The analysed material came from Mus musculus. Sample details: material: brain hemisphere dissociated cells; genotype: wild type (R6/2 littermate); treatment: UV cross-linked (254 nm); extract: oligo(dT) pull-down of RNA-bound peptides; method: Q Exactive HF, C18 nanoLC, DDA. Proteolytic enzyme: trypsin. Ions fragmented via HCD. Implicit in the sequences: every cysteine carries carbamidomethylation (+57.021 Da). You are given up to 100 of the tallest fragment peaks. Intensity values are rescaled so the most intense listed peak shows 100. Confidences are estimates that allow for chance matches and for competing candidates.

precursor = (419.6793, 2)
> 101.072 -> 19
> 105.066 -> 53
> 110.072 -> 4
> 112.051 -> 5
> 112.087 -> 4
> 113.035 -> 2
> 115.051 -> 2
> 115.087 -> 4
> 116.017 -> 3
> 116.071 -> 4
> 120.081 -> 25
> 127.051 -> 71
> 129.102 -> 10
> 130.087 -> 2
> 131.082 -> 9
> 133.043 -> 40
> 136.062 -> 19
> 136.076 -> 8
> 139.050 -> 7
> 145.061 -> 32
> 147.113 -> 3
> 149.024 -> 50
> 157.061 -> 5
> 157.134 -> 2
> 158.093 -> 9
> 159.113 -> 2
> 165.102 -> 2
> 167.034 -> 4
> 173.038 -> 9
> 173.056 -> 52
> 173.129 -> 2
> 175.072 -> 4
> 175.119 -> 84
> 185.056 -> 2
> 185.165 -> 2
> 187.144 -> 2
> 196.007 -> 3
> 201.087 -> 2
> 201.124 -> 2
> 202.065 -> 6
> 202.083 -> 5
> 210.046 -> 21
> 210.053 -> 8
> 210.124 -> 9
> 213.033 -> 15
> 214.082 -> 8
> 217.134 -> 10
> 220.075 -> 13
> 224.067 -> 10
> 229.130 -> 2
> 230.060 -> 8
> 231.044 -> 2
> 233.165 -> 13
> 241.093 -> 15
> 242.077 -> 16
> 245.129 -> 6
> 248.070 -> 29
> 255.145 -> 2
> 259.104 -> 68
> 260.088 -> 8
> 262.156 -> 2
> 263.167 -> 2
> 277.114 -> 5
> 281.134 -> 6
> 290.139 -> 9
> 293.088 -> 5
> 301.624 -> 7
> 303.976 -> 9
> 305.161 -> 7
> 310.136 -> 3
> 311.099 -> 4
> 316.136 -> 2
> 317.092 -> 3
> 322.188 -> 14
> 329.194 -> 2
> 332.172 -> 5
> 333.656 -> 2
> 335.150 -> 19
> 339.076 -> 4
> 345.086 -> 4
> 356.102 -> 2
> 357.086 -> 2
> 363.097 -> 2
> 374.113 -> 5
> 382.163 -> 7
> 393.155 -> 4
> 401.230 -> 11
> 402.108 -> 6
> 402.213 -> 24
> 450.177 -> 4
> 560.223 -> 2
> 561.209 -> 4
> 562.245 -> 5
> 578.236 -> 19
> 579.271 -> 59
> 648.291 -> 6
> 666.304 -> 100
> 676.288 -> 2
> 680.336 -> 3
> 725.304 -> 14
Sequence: GDSCPFR
Estimated confidence: 65%
Not ruled out: none
Precursor neutral mass: 837.344 Da
Ions assigned: 175.12 -> y1+, 322.19 -> y2+, 579.27 -> y4+, 290.14 -> y4++, 666.30 -> y5+, 333.66 -> y5++, 173.06 -> b2+, 260.09 -> b3+, 158.09 -> y1-NH3+, 305.16 -> y2-NH3+, 401.23 -> y3-H2O+, 402.21 -> y3-NH3+, 562.25 -> y4-NH3+, 648.29 -> y5-H2O+, 382.16 -> y6-H2O++, 242.08 -> b3-H2O+, 402.11 -> b4-H2O+, 145.06 -> a2+, 345.09 -> DSC-H2O internal, 363.10 -> DSC internal, 112.09 -> Imm-R-NH3, 120.08 -> Imm-F, 133.04 -> Imm-C(cam)